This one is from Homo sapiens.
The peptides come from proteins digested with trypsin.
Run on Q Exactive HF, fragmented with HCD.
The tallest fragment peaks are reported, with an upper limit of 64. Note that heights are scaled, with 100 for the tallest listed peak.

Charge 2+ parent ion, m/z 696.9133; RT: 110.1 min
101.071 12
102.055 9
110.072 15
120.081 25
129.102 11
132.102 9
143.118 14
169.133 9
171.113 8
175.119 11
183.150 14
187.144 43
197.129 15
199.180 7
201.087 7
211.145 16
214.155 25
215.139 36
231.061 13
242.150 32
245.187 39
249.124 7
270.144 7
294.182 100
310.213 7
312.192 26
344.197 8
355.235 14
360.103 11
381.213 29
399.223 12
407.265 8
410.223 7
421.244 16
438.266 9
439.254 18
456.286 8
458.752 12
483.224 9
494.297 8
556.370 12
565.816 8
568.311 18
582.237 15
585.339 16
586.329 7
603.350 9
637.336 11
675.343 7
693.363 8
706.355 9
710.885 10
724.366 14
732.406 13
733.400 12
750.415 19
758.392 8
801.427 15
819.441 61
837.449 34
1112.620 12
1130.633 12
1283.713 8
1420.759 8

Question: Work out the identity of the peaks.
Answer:
101.071: a_1
120.081: immonium F
132.102: y_1
214.155: a_2
242.150: b_2
245.187: y_2
294.182: internal PLT-H2O
312.192: internal PLT
355.235: b_3
399.223: internal SPLT
438.266: b_4-H2O
439.254: b_4-NH3
456.286: b_4
483.224: internal TFFS
556.370: y_5
585.339: b_5-H2O
586.329: b_5-NH3
603.350: b_5
732.406: b_6-H2O
733.400: b_6-NH3
750.415: b_6
819.441: b_7-H2O
837.449: b_7
1130.633: b_10-H2O

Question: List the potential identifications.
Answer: QIITFFSPLTIL 0.99